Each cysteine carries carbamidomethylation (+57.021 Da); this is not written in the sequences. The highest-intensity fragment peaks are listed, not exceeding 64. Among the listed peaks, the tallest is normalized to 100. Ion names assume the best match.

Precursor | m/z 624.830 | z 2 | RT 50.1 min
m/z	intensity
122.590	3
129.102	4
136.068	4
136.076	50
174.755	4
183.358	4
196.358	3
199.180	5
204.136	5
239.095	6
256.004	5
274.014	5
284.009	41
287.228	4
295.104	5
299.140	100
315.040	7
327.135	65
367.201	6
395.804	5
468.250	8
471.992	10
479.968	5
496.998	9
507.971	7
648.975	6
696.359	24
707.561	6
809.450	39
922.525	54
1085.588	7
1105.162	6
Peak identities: 204.136 -> y2 +GK, 367.201 -> y3 +Y, 468.250 -> y4 +T, 696.359 -> y6 +DI, 809.450 -> y7 +L, 922.525 -> y8 +I, 1085.588 -> y9 +Y, 327.135 -> b2 +YY, 129.102 -> y1-H2O, 299.140 -> a2, 136.076 -> Y immonium
Candidate sequences:
1. YYILDITYGK | confident
Formula: C61H89N11O17
Intensity explained: 71%
Taxon: Homo sapiens
Neutral mass: 1247.645 Da
Order not shown by the fragments: D5-I6, G9-K10

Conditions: Sample species: Homo sapiens. Fragmentation: HCD.